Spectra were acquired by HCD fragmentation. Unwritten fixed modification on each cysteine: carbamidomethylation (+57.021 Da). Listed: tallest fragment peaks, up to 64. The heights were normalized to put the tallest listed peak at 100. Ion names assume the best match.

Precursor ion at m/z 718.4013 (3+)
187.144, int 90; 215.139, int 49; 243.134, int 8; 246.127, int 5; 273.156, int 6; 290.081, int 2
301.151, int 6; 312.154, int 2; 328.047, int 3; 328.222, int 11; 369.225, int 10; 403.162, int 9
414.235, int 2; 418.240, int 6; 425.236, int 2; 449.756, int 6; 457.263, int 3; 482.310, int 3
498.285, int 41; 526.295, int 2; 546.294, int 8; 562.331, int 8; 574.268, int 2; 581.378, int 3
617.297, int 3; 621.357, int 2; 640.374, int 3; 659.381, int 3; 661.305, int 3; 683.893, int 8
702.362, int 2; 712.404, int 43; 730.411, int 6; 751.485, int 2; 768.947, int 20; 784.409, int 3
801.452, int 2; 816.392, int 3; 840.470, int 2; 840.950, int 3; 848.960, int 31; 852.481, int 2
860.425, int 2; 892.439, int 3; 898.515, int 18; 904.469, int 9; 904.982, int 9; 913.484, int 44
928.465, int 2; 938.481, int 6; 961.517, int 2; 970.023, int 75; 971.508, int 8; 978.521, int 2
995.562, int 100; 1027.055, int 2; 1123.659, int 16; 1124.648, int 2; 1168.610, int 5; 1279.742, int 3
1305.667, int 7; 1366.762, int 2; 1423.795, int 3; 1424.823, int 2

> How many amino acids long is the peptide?
21 residues long.

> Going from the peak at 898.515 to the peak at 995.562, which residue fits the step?
Delta = 97.047; match: proline (P) (residue mass 97.053).

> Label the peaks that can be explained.
418.240  y4
546.294  y5
659.381  y6
730.411  y7
801.452  y8
898.515  y9
449.756  y9++
995.562  y10
498.285  y10++
1123.659  y11
562.331  y11++
1279.742  y13
640.374  y13++
1366.762  y14
683.893  y14++
1423.795  y15
712.404  y15++
768.947  y16++
848.960  y17++
913.484  y18++
970.023  y19++
215.139  b2
328.222  b3
457.263  b4
617.297  b5
978.521  y10-NH3
904.469  y18-H2O++
904.982  y18-NH3++
961.517  y19-NH3++
187.144  a2
243.134  int(LE)
290.081  int(EC)
301.151  int(QAT)
403.162  int(LEC)
414.235  int(LQAT)

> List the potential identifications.
TLLECIGSGVKPPAALQATAR
Chance of being right: 99%

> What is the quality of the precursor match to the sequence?
Calculation gives m/z 718.3964, hence an error of +6.8 ppm.

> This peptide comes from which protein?
Golgi-specific brefeldin A-resistance guanine nucleotide exchange factor 1 (GBF1, Q92538), residues 1269 to 1289.

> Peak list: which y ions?
y4, y5, y6, y7, y8, y9, y10, y11, y13, y14, y15, y16, y17, y18 and y19.